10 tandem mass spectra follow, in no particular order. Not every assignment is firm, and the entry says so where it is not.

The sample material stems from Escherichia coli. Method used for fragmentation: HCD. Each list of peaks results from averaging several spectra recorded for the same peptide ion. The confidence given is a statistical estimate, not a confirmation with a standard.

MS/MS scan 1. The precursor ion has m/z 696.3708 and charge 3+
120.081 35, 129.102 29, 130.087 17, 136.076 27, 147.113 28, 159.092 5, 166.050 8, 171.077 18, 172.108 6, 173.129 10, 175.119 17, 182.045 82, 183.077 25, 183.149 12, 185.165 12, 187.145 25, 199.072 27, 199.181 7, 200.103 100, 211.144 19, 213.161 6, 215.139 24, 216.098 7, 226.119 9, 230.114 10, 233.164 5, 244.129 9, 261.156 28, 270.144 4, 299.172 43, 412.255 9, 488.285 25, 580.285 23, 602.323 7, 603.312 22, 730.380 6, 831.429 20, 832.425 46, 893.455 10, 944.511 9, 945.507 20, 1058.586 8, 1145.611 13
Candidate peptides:
  AQVINTN(deam)SLSLITQN(deam)NINK - low, 50%
  AQVIN(deam)TNSLSLITQN(deam)NINK - low, 45%
Positional isomers that this scan does not fully resolve.
Fragment assignments for the leading candidate:
mz,ion
200.103,b2
832.425,y7
299.172,b3
129.102,y1-18
147.113,y1
261.156,y2
187.145,int IT-28
183.077,b2-17
488.285,y4
215.139,int IT
603.312,y5
945.507,y8
130.087,y1-17
1145.611,y10
185.165,int VI-28
230.114,int TQ
412.255,b4
944.511,y17(2+)
244.129,y2-17
1058.586,y9
216.098,int NT
172.108,a2
213.161,int VI

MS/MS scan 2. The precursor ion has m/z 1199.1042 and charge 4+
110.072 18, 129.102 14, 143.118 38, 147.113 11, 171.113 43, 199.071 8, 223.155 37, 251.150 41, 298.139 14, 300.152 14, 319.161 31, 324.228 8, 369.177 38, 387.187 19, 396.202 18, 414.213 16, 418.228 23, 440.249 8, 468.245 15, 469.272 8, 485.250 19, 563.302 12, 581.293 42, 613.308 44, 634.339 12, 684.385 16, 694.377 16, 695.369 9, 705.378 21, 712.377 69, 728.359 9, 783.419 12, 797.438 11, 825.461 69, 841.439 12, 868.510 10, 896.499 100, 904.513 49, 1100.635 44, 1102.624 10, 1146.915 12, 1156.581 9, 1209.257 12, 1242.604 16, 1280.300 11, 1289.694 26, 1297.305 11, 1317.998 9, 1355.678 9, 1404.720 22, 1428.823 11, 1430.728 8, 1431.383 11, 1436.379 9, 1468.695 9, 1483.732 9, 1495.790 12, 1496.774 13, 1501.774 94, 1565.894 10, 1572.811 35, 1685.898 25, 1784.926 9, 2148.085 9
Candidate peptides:
  AVESVGGQLLITADHGN(deam)AEQMRDPATGQAHTAHTNLPVPLIYVGDK - moderate, 80%
  AVESVGGQLLITADHGNAEQMRDPATGQAHTAHTN(deam)LPVPLIYVGDK - very low, 10%
Positional isomers that this scan does not fully resolve.
Fragment assignments for the leading candidate:
mz,ion
904.513,y8
1100.635,y10
171.113,b2
581.293,y5
369.177,b4-18
143.118,a2
319.161,y3
418.228,y4
387.187,b4
110.072,H immonium
694.377,y6
468.245,b5-18
300.152,b3
129.102,y1-18
841.439,b9
1209.257,y34(3+)
1428.823,y13
147.113,y1
1297.305,b38(3+)
728.359,b8
695.369,y6 M+1
1156.581,y44(4+)
324.228,int PLI

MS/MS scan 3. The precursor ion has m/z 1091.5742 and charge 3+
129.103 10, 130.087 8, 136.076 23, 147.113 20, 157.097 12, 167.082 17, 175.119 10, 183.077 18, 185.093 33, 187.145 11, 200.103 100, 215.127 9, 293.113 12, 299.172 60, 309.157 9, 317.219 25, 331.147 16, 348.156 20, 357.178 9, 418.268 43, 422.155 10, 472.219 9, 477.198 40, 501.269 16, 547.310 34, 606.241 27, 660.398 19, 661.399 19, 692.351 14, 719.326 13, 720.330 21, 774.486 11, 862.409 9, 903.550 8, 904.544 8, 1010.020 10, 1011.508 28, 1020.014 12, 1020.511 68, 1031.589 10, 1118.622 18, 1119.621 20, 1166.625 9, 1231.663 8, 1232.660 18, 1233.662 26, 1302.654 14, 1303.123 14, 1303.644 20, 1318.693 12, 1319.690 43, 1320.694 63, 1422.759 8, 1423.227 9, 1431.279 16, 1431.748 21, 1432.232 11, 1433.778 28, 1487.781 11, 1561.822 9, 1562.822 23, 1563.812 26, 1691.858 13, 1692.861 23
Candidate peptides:
  AQVINTNSLSLITQNNINKN(deam)QSALSTSIER - low, 40%
  AQVINTNSLSLITQNNIN(deam)KNQSALSTSIER - very low, 35%
  AQVINTNSLSLITQNN(deam)INKNQSALSTSIER - very low, 5%
  AQVINTNSLSLITQN(deam)NINKNQSALSTSIER - very low, 5%
Positional isomers that this scan does not fully resolve.
Fragment assignments for the leading candidate:
mz,ion
200.103,b2
299.172,b3
1011.508,b10-17
183.077,b2-17
1487.781,y27(2+)
1010.020,y18(2+)
175.119,y1
1561.822,y14

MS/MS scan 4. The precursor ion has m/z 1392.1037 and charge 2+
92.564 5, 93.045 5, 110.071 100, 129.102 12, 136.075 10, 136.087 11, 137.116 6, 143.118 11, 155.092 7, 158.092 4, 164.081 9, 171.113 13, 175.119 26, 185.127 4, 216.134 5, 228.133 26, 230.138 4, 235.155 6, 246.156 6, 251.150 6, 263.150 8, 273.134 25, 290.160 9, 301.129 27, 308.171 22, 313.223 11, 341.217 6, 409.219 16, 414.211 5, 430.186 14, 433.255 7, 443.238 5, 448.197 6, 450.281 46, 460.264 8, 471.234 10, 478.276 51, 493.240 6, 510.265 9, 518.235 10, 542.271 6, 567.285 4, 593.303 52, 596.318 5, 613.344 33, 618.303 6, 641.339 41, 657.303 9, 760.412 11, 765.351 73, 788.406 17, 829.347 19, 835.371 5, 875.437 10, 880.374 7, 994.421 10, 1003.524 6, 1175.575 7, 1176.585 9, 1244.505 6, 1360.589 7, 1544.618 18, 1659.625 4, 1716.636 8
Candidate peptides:
  AVGLHYFSKGN(deam)GENSYGGN(deam)GDM(ox)TYAR - high, 90%
  AVGLHYFSKGN(deam)GEN(deam)SYGGNGDM(ox)TYAR - very low, 5%
Positional isomers that this scan does not fully resolve.
Chemical formula: C119H171N33O43S | Monoisotopic mass: 2782.1929 Da
Fragment assignments for the leading candidate:
mz,ion
110.071,H immonium
765.351,y7-64
593.303,y5-64
478.276,b5
450.281,a5
641.339,b6
613.344,a6
301.129,int HY
175.119,y1
228.133,b3
273.134,int HY-28
308.171,int GLH
829.347,y7
1544.618,y15-64
788.406,b7
409.219,y3
171.113,b2
760.412,a7
313.223,a4
143.118,a2
136.075,Y immonium
471.234,int GLHY
994.421,y10-64
875.437,b8
657.303,y5
510.265,y4
1176.585,b11 M+1
460.264,b5-18
1175.575,b11
880.374,y8-64
1003.524,b9
246.156,y2
251.150,int LH
341.217,b4
1244.505,y12-64
493.240,y4-17
448.197,int HYF
216.134,int SK
414.211,int LHY
158.092,y1-17
1659.625,y16-64

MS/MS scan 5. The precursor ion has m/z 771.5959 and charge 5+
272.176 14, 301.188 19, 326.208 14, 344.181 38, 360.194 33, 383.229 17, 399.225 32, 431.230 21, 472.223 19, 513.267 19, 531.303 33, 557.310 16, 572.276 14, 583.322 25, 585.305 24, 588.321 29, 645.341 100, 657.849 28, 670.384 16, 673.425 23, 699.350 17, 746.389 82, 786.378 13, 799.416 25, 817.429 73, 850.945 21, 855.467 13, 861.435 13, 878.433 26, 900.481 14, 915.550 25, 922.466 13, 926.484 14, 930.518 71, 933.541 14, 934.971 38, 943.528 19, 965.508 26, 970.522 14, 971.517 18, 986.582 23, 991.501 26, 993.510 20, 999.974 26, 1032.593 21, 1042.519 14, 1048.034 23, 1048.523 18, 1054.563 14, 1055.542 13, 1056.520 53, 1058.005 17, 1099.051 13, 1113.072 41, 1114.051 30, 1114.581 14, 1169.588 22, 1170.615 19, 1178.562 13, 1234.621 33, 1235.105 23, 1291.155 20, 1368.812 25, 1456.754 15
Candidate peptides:
  DLIGWIDQPSVELSN(deam)ALMHHPDIN(deam)LILATGGPGMVK - low, 60%
  something else - low, 40%
Fragment assignments:
mz,ion
645.341,y7
746.389,y8
817.429,y9
930.518,y10
531.303,y5
360.194,y3-17
399.225,b4
588.321,y6
799.416,y9-18
585.305,b5
472.223,int GWID
557.310,a5

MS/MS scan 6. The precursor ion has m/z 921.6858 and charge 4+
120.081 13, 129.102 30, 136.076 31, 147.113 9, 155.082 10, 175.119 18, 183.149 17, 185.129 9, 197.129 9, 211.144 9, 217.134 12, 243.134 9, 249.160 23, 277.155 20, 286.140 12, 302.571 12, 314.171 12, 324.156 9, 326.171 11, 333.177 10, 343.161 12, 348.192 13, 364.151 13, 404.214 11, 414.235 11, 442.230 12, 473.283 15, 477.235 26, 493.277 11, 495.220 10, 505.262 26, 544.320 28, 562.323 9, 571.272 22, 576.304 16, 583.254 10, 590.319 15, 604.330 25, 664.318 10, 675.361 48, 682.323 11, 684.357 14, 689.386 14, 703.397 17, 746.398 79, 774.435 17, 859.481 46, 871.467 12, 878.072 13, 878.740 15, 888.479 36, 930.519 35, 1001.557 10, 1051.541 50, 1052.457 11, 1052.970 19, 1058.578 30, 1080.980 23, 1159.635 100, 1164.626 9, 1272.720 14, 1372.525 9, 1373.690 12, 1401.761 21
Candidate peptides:
  C(pyrocam)DKPVVMVGAMRPSTSMSADGPFN(deam)LYNAVVTAADK - high, 90%
Monoisotopic mass: 3682.7140 Da
Fragment assignments:
mz,ion
1051.541,y10
888.479,y9
136.076,Y immonium
129.102,y1-18
505.262,y5
604.330,y6
1080.980,b21(2+)
703.397,y7
774.435,y8
120.081,F immonium
286.140,int PST
682.323,b6
404.214,y4
583.254,b5
664.318,b12(2+)
333.177,y3
147.113,y1
1164.626,y11
Apparently also in the isolation window: IYAELVGFGMSSDAYHMTSPPENGAGAALAMANALR, 4+, precursor 921.69. Ions: y1 175.119, b2 277.155, b3 348.192, y4 473.283, b4 477.235, y5 544.320, b5 590.319, y6 675.361, b6 689.386, b7 746.398, y8 859.481, y9 930.519, y10 1001.557, y11 1058.578

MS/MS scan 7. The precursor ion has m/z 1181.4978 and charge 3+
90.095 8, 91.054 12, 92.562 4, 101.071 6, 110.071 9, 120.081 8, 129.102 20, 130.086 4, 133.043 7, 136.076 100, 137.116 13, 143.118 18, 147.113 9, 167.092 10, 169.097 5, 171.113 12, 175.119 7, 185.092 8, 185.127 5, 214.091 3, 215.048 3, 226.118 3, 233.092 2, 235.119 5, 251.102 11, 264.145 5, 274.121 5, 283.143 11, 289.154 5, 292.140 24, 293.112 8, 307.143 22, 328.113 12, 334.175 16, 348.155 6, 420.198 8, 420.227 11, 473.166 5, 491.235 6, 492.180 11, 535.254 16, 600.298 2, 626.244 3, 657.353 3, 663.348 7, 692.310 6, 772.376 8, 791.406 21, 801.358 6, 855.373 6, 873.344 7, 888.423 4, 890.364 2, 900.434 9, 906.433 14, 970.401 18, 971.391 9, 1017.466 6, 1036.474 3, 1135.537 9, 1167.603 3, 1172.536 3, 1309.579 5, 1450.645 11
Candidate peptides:
  AVYFPHQASN(deam)YDPDYDYEC(cam)ATQDGAKDLC(cam)K - high, 90%
Chemical formula: C154H216N38O55S2 | Monoisotopic mass: 3541.4715 Da
Fragment assignments:
mz,ion
136.076,Y immonium
307.143,y2
791.406,y7
129.102,y1-18
143.118,a2
334.175,b3
535.254,y4
906.433,y8
171.113,b2
328.113,int DPD
420.227,y3
1135.537,y10
110.071,H immonium
147.113,y1
120.081,F immonium
293.112,int YE
133.043,C(cam) immonium
663.348,y5
1017.466,y9-17
101.071,Q immonium
274.121,int LC(cam)
235.119,int PH
888.423,y8-18
130.086,y1-17

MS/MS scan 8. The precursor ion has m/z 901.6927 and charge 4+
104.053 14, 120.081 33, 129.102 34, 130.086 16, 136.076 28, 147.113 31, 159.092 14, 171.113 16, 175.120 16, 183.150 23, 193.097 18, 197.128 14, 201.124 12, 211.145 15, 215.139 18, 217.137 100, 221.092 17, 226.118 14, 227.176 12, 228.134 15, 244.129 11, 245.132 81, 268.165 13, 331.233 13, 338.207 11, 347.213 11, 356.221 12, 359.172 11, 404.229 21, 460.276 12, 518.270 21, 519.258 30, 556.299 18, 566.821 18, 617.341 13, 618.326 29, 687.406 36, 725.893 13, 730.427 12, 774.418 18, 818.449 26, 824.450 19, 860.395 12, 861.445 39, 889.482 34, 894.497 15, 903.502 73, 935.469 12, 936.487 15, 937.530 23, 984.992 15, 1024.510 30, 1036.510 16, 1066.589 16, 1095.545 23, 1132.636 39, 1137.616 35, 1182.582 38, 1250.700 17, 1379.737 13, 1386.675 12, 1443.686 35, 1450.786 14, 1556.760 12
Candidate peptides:
  DKMDAWLSGPNANKIEVVIANN(deam)DAM(ox)AMGAVEALK - low, 45%
  DKMDAWLSGPNANKIEVVIAN(deam)NDAM(ox)AMGAVEALK - low, 45%
Positional isomers that this scan does not fully resolve.
Fragment assignments for the leading candidate:
mz,ion
1182.582,b22-18(2+)
687.406,y7
129.102,y1-18
889.482,y9
147.113,y1
818.449,y8
130.086,y1-17
1036.510,y10
984.992,b18(2+)
228.134,int GAV
104.053,M immonium
159.092,W immonium
226.118,b2-18
331.233,y3
860.395,b7
460.276,y4
935.469,b17(2+)
359.172,int MGAV
244.129,b2

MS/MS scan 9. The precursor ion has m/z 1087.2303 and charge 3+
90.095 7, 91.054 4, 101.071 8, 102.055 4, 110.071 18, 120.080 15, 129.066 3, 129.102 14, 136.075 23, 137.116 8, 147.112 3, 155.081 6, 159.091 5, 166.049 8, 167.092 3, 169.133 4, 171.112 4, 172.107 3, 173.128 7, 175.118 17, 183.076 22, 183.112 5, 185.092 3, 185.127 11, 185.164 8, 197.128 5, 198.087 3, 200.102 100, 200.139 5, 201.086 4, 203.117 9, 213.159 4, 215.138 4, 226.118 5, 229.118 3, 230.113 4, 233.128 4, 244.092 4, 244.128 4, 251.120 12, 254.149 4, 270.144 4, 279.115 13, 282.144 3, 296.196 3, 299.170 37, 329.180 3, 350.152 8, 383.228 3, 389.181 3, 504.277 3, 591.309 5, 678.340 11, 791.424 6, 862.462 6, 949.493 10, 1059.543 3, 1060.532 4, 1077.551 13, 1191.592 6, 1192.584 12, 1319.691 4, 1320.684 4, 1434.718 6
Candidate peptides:
  AQVINTN(deam)SLSLITQNNINKN(deam)QSALSSSIER - very low, 15%
  AQVIN(deam)TNSLSLITQNNINKN(deam)QSALSSSIER - very low, 15%
  AQVINTNSLSLITQN(deam)NINKN(deam)QSALSSSIER - very low, 10%
  AQVINTN(deam)SLSLITQNNIN(deam)KNQSALSSSIER - very low, 10%
  something else - low, 50%
Positional isomers that this scan does not fully resolve.
Fragment assignments for the leading candidate:
mz,ion
200.102,b2
299.170,b3
183.076,b2-17
175.118,y1
1077.551,y10
1192.584,y11
185.127,int AL
678.340,y6
949.493,y9
185.164,int VI-28
101.071,Q immonium
791.424,y7
1434.718,y13
862.462,y8
591.309,y5
197.128,int IT-18
244.092,int N(deam)Q
230.113,int TQ
102.055,E immonium
213.159,int VI
1320.684,y12
1060.532,y10-17
215.138,int IT
244.128,y4-17(2+)
504.277,y4
172.107,a2
1059.543,y19(2+)
329.180,int INT
282.144,b3-17

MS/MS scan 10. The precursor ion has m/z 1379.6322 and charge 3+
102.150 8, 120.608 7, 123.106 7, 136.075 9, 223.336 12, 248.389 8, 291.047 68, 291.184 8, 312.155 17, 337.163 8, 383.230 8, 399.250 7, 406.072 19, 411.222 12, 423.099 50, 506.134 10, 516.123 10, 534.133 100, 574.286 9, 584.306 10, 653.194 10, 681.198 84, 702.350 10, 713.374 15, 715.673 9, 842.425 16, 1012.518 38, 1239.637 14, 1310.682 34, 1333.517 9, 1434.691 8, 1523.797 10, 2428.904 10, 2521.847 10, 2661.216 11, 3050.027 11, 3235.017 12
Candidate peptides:
  C(pyrocam)M(ox)DQFPVDVYQGGAGTSVNMNTNEVLANIGLELMGHQK - high, 90%
Monoisotopic mass: 4135.8748 Da
Fragment assignments:
mz,ion
534.133,b4
681.198,b5
291.047,b2
1012.518,y9
1310.682,y12
406.072,b3
312.155,int PVD
842.425,y7
713.374,y6
1239.637,y11
411.222,int PVDV
653.194,a5
516.123,b4-18
506.134,a4
702.350,int PVDVYQ
574.286,int PVDVY
136.075,Y immonium